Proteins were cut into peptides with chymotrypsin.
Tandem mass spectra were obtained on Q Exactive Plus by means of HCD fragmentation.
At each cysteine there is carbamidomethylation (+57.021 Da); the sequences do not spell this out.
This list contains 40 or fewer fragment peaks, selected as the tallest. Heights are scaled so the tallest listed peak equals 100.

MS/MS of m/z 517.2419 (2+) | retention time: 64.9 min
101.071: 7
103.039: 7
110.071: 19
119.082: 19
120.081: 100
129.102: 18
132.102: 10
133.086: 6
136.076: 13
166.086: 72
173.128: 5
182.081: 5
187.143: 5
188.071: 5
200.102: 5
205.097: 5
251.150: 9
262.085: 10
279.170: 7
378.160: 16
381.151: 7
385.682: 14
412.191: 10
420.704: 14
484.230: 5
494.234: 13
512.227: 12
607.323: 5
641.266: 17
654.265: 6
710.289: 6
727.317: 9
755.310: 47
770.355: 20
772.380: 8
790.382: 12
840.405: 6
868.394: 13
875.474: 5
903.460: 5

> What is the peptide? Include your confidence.
TCLHENLF - almost certain

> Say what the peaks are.
- y1, 166.09
- y2, 279.17
- b2, 262.09
- b4, 512.23
- b5, 641.27
- b6, 755.31
- b6++, 378.16
- b7, 868.39
- a4, 484.23
- a6, 727.32
- a7, 840.41
- int. LH, 251.15
- int. HEN, 381.15
- int. LHEN, 494.23
- imm. H, 110.07
- imm. F, 120.08

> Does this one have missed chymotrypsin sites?
Missed sites: 2, after L3 and L7.

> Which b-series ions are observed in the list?
b2, b4, b5, b6 and b7.

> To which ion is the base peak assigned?
That's imm. F at m/z 120.081, in other words the immonium ion of phenylalanine.